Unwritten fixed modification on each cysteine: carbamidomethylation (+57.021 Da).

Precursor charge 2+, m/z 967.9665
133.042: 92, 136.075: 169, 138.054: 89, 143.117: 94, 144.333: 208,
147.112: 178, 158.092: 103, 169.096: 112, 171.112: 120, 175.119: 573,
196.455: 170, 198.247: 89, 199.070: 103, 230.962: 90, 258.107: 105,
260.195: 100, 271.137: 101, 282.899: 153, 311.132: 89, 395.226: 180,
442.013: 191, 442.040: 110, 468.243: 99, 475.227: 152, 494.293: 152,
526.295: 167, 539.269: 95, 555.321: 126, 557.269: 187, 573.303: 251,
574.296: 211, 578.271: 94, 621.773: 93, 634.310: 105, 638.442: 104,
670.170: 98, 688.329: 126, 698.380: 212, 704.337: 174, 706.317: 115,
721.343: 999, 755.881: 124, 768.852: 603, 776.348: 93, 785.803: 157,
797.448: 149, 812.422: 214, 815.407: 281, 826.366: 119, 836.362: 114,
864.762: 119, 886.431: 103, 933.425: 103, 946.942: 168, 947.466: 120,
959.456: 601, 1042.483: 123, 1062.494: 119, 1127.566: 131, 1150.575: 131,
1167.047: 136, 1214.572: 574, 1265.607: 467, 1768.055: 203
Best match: GLIDRQEWTDSGSVSER
Certainty: confident, 99%
Modified residues: none; Formula: C80H127N25O31; Cleavages seen: 9 of 16; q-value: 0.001; Protein: Aminopeptidase (ERAP1, A0A671WWW6); Protein positions: 704-720; Taxon: Sparus aurata; Residues whose order the peaks leave open: G1-L2, Q6-E7, W8-T9, G12-E16
Labelled peaks: 721.343 [y_7], 768.852 [y_13²⁺], 1214.572 [b_10], 175.119 [y_1], 812.422 [b_7], 555.321 [b_5], 171.112 [b_2], 826.366 [y_14²⁺], 836.362 [y_8], 634.310 [y_6], 158.092 [y_1-NH3], 143.117 [a_2]

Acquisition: Derived from Sparus aurata. The protein sample was treated with trypsin for digestion. Instrument for these spectra: Q Exactive.